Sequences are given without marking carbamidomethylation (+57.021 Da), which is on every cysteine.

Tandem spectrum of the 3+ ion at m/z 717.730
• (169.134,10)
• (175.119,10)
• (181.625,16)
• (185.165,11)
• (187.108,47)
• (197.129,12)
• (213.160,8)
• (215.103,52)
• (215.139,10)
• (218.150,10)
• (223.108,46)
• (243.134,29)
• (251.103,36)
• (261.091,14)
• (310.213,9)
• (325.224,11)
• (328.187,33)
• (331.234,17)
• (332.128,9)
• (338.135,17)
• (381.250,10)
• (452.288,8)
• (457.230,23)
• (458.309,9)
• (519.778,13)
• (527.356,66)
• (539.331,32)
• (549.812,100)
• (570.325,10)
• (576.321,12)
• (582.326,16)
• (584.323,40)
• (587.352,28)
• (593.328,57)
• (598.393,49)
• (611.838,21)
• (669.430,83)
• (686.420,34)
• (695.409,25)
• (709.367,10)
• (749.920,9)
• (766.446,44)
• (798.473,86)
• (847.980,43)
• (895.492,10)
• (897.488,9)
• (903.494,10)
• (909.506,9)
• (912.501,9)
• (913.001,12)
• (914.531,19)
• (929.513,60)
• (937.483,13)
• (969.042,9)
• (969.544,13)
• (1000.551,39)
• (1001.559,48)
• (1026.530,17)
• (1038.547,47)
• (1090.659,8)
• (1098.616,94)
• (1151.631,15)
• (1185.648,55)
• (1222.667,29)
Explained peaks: 218.15 (y2) | 331.23 (y3) | 527.36 (y5) | 598.39 (y6) | 669.43 (y7) | 798.47 (y8) | 929.51 (y9) | 1000.55 (y10) | 749.92 (y14++) | 847.98 (y16++) | 912.50 (y17++) | 969.04 (y18++) | 215.10 (b2) | 328.19 (b3) | 457.23 (b4) | 909.51 (b8) | 1038.55 (b9) | 519.78 (b9++) | 1151.63 (b10) | 576.32 (b10++) | 1222.67 (b11) | 611.84 (b11++) | 903.49 (y17-H2O++) | 187.11 (a2) | 169.13 (int PV-CO) | 185.17 (int VL-CO) | 197.13 (int PV) | 213.16 (int VL) | 215.14 (int LE-CO) | 243.13 (int LE) | 261.09 (int ME) | 310.21 (int PVL) | 325.22 (int PVK) | 332.13 (int AME) | 381.25 (int APVL) | 582.33 (int PVKQE) | 695.41 (int PVKQEL) | 913.00 (y17++ iso1) | 969.54 (y18++ iso1)
Best match: DVLEPVKQELAMEAAPVLAK, firm, 99%
Calculated mass: 2150.1657 Da
Matched intensity: 56%
Backbone bonds with an ion: 14 of 19
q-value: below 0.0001
Organism: Cricetulus griseus
Residues the ladder does not order: D1-V2, P5-V6, K7-Q8, P16-V17, A19-K20
Looks chimeric with: SYSPSDLVELVAR/2 at m/z 718.38, with 175.12 (y1) | 251.10 (b2) | 338.14 (b3) | 458.31 (y4) | 587.35 (y5) | 686.42 (y6) | 914.53 (y8) | 1001.56 (y9) | 1098.62 (y10) | 1185.65 (y11)

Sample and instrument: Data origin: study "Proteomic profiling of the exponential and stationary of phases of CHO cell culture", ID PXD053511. Species of origin: Cricetulus griseus. Conditions of this sample: strain: CHO-K1GS (non-antibody producing); material: cell pellet; medium: CD FortiCHO with 4 mM L-glutamine; treatment: cycloheximide before harvest; dose: 100 µg/ml for 5 min; time: 96 h (exponential phase). The protein sample was treated with trypsin for digestion. Spectra were acquired by HCD fragmentation; the instrument was Orbitrap Eclipse.